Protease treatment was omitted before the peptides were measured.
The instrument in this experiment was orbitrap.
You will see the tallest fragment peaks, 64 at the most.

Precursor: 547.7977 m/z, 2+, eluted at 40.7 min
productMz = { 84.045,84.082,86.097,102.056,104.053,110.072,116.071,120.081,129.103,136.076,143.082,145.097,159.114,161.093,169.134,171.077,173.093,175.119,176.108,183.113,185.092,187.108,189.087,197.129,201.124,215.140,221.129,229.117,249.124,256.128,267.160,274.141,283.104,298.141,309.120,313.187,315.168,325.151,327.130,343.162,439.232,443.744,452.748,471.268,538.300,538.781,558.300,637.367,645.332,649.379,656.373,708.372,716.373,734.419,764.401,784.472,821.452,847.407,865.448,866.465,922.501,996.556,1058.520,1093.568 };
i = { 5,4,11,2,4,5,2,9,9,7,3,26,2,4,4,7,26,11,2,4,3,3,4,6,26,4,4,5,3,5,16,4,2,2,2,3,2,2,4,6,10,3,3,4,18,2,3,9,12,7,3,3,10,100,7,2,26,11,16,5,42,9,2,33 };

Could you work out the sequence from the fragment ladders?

Precursor: m/z 547.7977; charge: 2+; neutral mass: 1093.581 Da.

Stepping through the y ions from the C-terminus, beginning from water plus a proton (19.018):
y1 175.119: +156.101 = R
y3 439.232: +264.113 = possibly T + Y (order not shown)
y4 538.300: +99.068 = V
y5 637.367: +99.067 = V
y6 734.419: +97.052 = P
y7 821.452: +87.033 = S
y8 922.501: +101.049 = T
From the last y ion up to MH+: 172.09 = possibly A + T (order not shown)

b ladder, starting at 1.007 for a proton, read from the N-terminus:
b2 173.093: +172.086 = possibly A + T (order not shown)
b3 274.141: +101.048 = T

These singly charged ions give only part of the sequence: [172.086]TSPVV[264.113]R.

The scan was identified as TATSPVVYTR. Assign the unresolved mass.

172.086 = TA (calculated 172.085)
264.113 = YT (calculated 264.111)
Total: 1093.577 Da calculated, 1093.581 Da from the precursor.

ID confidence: firm, 99%
Fragment annotation: 136.076 -> imm Y, 145.097 -> a2, 161.093 -> TS-CO internal, 169.134 -> PV-CO internal, 171.077 -> TS-H2O internal, 173.093 -> b2, 175.119 -> y1, 185.092 -> SP internal, 189.087 -> TS internal, 197.129 -> PV internal, 256.128 -> b3-H2O, 274.141 -> b3, 343.162 -> b4-H2O, 439.232 -> y3, 452.748 -> y8-H2O^2, 538.300 -> y4, 637.367 -> y5, 734.419 -> y6, 821.452 -> y7, 922.501 -> y8
Further peaks fit a co-eluting peptide: FTMASSPAQR, charge 2, m/z 548.27; its peaks: 249.124 -> b2, 471.268 -> y4, 558.300 -> y5, 645.332 -> y6, 716.373 -> y7, 847.407 -> y8